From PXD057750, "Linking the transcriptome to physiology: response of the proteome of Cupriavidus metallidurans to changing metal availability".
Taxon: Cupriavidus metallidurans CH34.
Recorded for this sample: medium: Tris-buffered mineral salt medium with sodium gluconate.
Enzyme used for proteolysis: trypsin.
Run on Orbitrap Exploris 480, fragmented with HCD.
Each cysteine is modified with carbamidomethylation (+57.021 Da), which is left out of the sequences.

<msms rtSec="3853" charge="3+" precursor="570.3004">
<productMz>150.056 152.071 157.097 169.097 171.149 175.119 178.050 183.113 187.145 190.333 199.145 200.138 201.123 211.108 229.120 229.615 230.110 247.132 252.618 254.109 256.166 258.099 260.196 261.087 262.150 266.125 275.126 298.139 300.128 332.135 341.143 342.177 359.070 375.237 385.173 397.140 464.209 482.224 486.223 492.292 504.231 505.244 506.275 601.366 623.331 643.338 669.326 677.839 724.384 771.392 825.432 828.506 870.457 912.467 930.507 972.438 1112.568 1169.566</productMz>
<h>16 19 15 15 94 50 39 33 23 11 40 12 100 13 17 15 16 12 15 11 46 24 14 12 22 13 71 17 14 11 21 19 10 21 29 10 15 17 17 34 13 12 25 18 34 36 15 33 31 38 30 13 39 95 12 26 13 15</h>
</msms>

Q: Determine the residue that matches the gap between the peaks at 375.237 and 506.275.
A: Difference 131.038, in line with methionine (M) (residue mass 131.040).

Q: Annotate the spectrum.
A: 175.119 y1 | 262.150 y2 | 375.237 y3 | 506.275 y4 | 643.338 y5 | 771.392 y6 | 870.457 y7 | 1112.568 y10 | 1169.566 y11 | 677.839 y14++ | 199.145 b2 | 256.166 b3 | 724.384 b16++ | 669.326 y14-NH3++ | 171.149 a2 | 342.177 int. GNAV

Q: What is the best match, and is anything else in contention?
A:
  VVGVGGAGGNAVQHMISR	very strong, 99%

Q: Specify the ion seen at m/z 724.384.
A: The signal at m/z 724.384 is annotated b16++: the first 16 residues (VVGVGGAGGNAVQHMI), charge 2+.